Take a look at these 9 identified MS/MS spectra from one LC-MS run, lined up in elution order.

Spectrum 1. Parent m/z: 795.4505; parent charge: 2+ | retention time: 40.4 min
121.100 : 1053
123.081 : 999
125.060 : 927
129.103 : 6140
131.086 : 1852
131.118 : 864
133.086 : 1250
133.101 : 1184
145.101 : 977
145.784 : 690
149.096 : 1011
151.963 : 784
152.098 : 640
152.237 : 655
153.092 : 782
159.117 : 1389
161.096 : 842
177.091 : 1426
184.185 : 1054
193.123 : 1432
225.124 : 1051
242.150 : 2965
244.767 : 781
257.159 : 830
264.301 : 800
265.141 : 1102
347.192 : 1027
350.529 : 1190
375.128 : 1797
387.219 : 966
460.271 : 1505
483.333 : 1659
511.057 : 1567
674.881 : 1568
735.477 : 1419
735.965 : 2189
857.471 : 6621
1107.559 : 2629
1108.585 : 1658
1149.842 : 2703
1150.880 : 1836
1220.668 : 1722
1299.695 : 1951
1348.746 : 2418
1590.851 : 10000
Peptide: LQKLSYPAQTLKAE, probability 90%
Modifications: none
Theoretical neutral mass: 1588.8825 Da
Bond coverage: 6 of 13
Protein's organism: Homo sapiens
Identified fragments: b2-NH3 = 225.124, b2 = 242.150, y3 = 347.192, y4 = 460.271, b4 = 483.333, y12^2+ = 674.881, y8 = 857.471, y10 = 1107.559, y11 = 1220.668, y12 = 1348.746

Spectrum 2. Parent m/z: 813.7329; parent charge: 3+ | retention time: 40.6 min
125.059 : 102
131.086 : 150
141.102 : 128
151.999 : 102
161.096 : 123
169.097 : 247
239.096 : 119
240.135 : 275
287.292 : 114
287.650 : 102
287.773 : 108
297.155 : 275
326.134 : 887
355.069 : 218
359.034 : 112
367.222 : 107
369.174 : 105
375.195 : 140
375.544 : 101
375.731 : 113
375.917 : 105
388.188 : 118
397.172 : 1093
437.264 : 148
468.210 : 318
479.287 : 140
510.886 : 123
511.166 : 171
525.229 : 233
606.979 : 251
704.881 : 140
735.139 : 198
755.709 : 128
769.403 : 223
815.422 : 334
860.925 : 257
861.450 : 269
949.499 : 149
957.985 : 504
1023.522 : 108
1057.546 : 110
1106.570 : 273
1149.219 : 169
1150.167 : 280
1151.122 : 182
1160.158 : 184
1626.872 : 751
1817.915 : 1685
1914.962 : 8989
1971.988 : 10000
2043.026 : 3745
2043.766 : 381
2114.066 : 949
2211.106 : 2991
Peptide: [Acetyl]-ADPAAGPPPSEGEESTVRFARKGA, probability 90%
Modifications: acetylation on the N-terminus
Theoretical neutral mass: 2438.1826 Da
Bond coverage: 7 of 23
Protein's organism: Homo sapiens
Identified fragments: int(PA-CO) = 141.102, int(PA) = 169.097, int(PAA) = 240.135, int(PAAG) = 297.155, b3 = 326.134, a4 = 369.174, b4 = 397.172, b5 = 468.210, b6 = 525.229, y16^2+ = 860.925, y18^2+ = 957.985, y21^2+ = 1057.546, y17 = 1817.915, y18 = 1914.962, y19 = 1971.988, y20 = 2043.026, y21 = 2114.066, y22 = 2211.106

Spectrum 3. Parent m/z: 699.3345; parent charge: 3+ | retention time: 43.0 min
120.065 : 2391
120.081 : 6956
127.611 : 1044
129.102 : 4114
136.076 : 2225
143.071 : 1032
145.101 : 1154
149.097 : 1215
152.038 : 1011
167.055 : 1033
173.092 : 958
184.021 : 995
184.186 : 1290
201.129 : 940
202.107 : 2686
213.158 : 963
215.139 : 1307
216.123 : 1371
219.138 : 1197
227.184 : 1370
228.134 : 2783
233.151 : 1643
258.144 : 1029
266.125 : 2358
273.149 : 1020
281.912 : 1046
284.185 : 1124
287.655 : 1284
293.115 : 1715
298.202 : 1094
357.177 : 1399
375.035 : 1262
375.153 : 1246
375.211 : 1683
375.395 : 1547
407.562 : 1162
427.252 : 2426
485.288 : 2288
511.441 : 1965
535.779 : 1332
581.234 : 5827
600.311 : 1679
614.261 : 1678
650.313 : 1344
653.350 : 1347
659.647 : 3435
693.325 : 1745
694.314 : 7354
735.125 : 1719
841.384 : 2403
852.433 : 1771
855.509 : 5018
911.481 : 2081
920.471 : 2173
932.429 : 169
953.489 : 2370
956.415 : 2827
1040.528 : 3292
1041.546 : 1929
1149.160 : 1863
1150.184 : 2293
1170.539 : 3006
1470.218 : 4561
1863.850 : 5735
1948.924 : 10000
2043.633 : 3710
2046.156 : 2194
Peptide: HQEGEIFDTEKEKYEIT, probability 99%
Modifications: none
Theoretical neutral mass: 2094.9746 Da
Bond coverage: 8 of 16
Protein's organism: Homo sapiens
Identified fragments: y1 = 120.065, imm(F) = 120.081, imm(Y) = 136.076, y2-H2O = 215.139, y2 = 233.151, b2 = 266.125, b5 = 581.234, y5 = 653.350, prec-H2O^3+ = 693.325, b6 = 694.314, b7 = 841.384, b15^2+ = 932.429, b8 = 956.415, b15 = 1863.850

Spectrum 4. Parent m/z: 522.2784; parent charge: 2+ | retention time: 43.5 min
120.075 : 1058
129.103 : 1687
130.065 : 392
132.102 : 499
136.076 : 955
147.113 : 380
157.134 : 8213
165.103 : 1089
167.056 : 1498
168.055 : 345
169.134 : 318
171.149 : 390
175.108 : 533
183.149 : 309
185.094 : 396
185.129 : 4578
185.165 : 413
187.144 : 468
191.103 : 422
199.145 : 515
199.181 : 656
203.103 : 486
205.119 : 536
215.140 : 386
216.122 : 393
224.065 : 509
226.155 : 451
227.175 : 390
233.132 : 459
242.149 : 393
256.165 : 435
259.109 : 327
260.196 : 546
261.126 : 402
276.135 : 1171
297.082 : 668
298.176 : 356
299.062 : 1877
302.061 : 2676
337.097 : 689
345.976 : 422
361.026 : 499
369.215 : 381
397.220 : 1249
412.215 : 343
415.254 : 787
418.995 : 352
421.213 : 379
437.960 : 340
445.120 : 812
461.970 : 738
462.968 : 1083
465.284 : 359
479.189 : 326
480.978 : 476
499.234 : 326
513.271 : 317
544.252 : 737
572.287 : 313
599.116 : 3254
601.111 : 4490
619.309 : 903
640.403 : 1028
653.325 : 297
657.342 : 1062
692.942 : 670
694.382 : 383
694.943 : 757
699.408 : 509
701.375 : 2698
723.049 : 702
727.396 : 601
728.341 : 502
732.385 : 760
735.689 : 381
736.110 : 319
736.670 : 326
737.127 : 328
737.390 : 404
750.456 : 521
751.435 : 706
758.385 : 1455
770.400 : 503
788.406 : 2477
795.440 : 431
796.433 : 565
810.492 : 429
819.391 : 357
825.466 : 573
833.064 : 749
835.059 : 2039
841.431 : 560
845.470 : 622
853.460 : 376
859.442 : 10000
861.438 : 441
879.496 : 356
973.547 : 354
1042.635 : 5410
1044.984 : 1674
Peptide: ALTTLM[Oxidation]HQL, probability 99%
Modifications: oxidation on M6
Theoretical neutral mass: 1042.5481 Da
Bond coverage: 6 of 8
Protein's organism: Homo sapiens
Identified fragments: y1 = 132.102, a2 = 157.134, b2 = 185.129, y2-H2O = 242.149, b4-H2O = 369.215, y3 = 397.220, y7-H2O^2+ = 421.213, int(TLM[Oxidation]H) = 499.234, prec-H2O^2+ = 513.271, y4 = 544.252, y5 = 657.342, y6 = 758.385, y7-CH4SO = 795.440, y7-H2O = 841.431, y7 = 859.442

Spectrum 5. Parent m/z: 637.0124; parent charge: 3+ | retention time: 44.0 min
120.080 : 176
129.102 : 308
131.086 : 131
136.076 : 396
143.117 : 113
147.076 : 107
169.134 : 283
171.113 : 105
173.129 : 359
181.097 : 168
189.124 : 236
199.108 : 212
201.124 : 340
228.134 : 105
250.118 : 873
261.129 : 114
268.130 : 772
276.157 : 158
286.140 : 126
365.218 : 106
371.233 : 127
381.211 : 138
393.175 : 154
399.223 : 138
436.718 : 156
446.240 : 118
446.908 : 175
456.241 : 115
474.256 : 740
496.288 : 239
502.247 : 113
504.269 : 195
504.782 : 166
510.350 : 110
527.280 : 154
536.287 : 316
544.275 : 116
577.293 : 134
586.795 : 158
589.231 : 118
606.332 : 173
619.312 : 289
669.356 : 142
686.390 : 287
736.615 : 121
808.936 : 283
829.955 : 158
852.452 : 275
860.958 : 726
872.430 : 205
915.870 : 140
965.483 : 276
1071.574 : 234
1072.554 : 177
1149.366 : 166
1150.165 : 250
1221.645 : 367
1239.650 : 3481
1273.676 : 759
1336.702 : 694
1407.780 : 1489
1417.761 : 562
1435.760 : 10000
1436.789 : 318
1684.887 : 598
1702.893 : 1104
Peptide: RKPPSSLGM[Oxidation]TPAPVPTSLG, probability 90%
Modifications: oxidation on M9
Theoretical neutral mass: 1908.0139 Da
Bond coverage: 6 of 18
Protein's organism: Homo sapiens
Identified fragments: y2-H2O = 171.113, int(SL-CO) = 173.129, int(TP-H2O) = 181.097, y2 = 189.124, int(TP) = 199.108, int(SL) = 201.124, int(PTS-H2O) = 268.130, y3 = 276.157, int(PTS) = 286.140, int(PAPV) = 365.218, int(PTSL) = 399.223, y5-H2O = 456.241, y5 = 474.256, b10-H2O^2+ = 527.280, b10^2+ = 536.287, b16-NH3^2+ = 808.936, b17-NH3^2+ = 852.452, b17^2+ = 860.958, b10 = 1071.574, b12-H2O = 1221.645, b12 = 1239.650, b13 = 1336.702, a14 = 1407.780, b14-H2O = 1417.761, b14 = 1435.760, b17-H2O = 1702.893

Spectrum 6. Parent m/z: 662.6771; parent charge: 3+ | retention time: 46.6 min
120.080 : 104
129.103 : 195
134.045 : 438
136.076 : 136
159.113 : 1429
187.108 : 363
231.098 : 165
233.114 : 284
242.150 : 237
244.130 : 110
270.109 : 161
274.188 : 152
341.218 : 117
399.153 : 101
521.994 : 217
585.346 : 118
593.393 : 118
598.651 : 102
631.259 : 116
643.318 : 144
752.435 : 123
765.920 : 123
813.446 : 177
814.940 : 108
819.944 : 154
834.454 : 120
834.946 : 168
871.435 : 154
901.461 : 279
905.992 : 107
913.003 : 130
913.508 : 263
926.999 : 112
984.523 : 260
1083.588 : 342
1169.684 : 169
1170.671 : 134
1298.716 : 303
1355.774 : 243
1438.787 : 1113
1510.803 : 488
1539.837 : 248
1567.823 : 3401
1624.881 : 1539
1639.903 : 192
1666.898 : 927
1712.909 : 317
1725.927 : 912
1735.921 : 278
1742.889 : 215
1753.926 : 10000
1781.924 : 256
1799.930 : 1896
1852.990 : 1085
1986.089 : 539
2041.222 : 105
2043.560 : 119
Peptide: SVGPDFGKKRLGLPGDEVD, probability 90%
Modifications: none
Theoretical neutral mass: 1985.0218 Da
Bond coverage: 7 of 18
Protein's organism: Homo sapiens
Identified fragments: imm(F) = 120.080, y1 = 134.045, a2 = 159.113, b2 = 187.108, y2 = 233.114, b3 = 244.130, int(GPD) = 270.109, int(PGDE) = 399.153, y6 = 631.259, y14^2+ = 765.920, b18^2+ = 926.999, b13 = 1355.774, b16 = 1624.881, a17 = 1725.927, b17-H2O = 1735.921, b17 = 1753.926, y17-H2O = 1781.924, y17 = 1799.930, b18 = 1852.990

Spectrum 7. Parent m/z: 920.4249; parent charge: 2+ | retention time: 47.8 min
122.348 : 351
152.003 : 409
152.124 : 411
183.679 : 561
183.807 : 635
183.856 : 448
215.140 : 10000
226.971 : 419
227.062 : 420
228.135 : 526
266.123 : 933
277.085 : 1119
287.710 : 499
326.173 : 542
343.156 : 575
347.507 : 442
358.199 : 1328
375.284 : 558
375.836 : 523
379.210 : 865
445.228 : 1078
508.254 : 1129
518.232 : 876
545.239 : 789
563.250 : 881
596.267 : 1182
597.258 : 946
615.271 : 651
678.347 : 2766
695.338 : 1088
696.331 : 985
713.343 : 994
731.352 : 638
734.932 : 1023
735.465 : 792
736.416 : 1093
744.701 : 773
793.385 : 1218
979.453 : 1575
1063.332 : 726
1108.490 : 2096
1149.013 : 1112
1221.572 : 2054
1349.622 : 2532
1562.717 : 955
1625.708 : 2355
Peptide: HQIEAVDGEELQM[Oxidation]EPV, probability 99%
Modifications: oxidation on M13
Theoretical neutral mass: 1838.8356 Da
Bond coverage: 10 of 15
Protein's organism: Homo sapiens
Identified fragments: y2 = 215.140, b2 = 266.123, int(M[Oxidation]E) = 277.085, y3-H2O = 326.173, b3 = 379.210, b4 = 508.254, int(ELQM[Oxidation]) = 518.232, b6 = 678.347, b7 = 793.385, b9 = 979.453, b10 = 1108.490, b11 = 1221.572, b12 = 1349.622, b14 = 1625.708

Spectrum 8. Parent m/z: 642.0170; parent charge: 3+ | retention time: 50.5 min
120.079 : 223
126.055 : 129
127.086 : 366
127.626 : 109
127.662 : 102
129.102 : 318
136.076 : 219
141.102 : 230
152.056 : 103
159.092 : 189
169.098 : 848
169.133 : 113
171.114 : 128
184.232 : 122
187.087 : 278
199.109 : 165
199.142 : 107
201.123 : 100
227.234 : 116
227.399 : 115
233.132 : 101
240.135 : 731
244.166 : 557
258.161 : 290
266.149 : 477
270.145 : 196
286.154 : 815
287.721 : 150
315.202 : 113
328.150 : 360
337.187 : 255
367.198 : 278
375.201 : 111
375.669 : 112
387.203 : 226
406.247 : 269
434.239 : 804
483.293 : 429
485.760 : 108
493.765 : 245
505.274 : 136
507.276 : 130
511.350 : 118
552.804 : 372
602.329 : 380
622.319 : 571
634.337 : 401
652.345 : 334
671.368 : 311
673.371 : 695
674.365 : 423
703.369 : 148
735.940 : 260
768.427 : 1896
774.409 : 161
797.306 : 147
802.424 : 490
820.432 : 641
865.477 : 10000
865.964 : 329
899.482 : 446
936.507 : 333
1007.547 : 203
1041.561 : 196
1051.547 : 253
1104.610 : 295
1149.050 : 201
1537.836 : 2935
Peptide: VWTPPAPAPAAPPSTPAAPK, probability 99%
Modifications: none
Theoretical neutral mass: 1923.0254 Da
Bond coverage: 12 of 19
Protein's organism: Homo sapiens
Identified fragments: y1-H2O = 129.102, int(PA-CO) = 141.102, imm(W) = 159.092, int(PA) = 169.098, int(TP-CO) = 171.114, int(TP) = 199.109, int(APA) = 240.135, y2 = 244.166, a2 = 258.161, int(PPA) = 266.149, int(TPA) = 270.145, b2 = 286.154, y3 = 315.202, int(PAPA) = 337.187, int(TPPA) = 367.198, b3 = 387.203, int(PPAPA) = 434.239, y5 = 483.293, int(PAPAPA) = 505.274, y12^2+ = 552.804, b6-H2O = 634.337, b6 = 652.345, y7 = 671.368, y8 = 768.427, b8-H2O = 802.424, b8 = 820.432, y9 = 865.477, b9-H2O = 899.482, y10 = 936.507, y11 = 1007.547, b11-H2O = 1041.561, y12 = 1104.610, y17 = 1537.836

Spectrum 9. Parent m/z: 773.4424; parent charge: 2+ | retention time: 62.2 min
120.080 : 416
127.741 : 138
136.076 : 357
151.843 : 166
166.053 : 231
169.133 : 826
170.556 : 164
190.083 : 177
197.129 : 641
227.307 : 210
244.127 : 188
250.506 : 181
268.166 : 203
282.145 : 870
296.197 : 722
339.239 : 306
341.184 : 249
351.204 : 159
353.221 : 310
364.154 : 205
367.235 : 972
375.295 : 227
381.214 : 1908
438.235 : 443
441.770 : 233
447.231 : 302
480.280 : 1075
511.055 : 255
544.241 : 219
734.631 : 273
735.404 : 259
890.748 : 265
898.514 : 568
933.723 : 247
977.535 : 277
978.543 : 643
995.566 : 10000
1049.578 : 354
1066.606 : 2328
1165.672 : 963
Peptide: [Acetyl]-AAPVVAPPGVVVSRAN, probability 90%
Modifications: acetylation on the N-terminus
Theoretical neutral mass: 1544.8675 Da
Bond coverage: 6 of 15
Protein's organism: Homo sapiens
Identified fragments: int(PV-CO) = 169.133, int(PV) = 197.129, int(APV) = 268.166, b3 = 282.145, int(PVV) = 296.197, int(PPGV) = 351.204, a4 = 353.221, int(APVV) = 367.235, b4 = 381.214, y4 = 447.231, b5 = 480.280, y9 = 898.514, y10-NH3 = 978.543, y10 = 995.566, y11-NH3 = 1049.578, y11 = 1066.606, y12 = 1165.672

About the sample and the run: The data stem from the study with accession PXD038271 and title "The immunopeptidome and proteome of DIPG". The sample was obtained from Homo sapiens. Experimental condition: strain: SU-DIPG35; material: cultured cells; health: diffuse intrinsic pontine glioma; medium: tumor stem medium; extract: HLA-A2 peptide pull-down (BB7.2); method: Q Exactive Plus, nanoLC-MS/MS DDA. The workflow contained no protease digestion step.